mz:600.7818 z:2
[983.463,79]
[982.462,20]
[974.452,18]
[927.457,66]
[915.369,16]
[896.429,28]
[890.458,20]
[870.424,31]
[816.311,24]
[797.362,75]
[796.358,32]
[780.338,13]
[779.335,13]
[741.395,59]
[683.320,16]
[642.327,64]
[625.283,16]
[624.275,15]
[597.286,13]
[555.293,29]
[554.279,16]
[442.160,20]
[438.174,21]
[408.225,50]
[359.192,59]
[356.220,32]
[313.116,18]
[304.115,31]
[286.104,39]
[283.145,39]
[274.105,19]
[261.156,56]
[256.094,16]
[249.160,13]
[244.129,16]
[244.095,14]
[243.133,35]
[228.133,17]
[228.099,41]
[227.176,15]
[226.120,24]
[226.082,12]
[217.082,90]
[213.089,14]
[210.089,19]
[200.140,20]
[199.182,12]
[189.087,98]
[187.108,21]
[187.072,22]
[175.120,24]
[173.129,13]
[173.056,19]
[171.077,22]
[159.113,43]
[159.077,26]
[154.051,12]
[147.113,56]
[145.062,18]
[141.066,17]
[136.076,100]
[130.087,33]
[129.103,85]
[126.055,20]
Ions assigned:
129.103	y1-H2O
130.087	y1-NH3
145.062	a2
147.113	y1
173.056	b2
244.129	y2-NH3
256.094	b3-H2O
261.156	y2
274.105	b3
313.116	b4-H2O
408.225	y3
442.160	b5-H2O
555.293	y4
642.327	y5
741.395	y6
927.457	y8
Possible identities:
1. DGTGEVSFFNK	confident, 99%
Theoretical neutral mass: 1199.5459 Da
Mass error: +2.6 ppm
Intensity explained: 31%
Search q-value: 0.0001
Precursor neutral mass: 1199.549 Da
Residues whose order the peaks leave open: D1-G2, G4-E5

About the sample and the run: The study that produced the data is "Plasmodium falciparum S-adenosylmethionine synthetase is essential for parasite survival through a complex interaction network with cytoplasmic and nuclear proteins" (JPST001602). Experimental condition: organism: Plasmodium falciparum; strain: NF54; extract: streptavidin pull-down of biotinylated proteins; method: nanoLC-MS/MS Orbitrap Exploris 480 DDA positive mode. Peptides were generated by digestion with trypsin. Note that fragmentation was by HCD.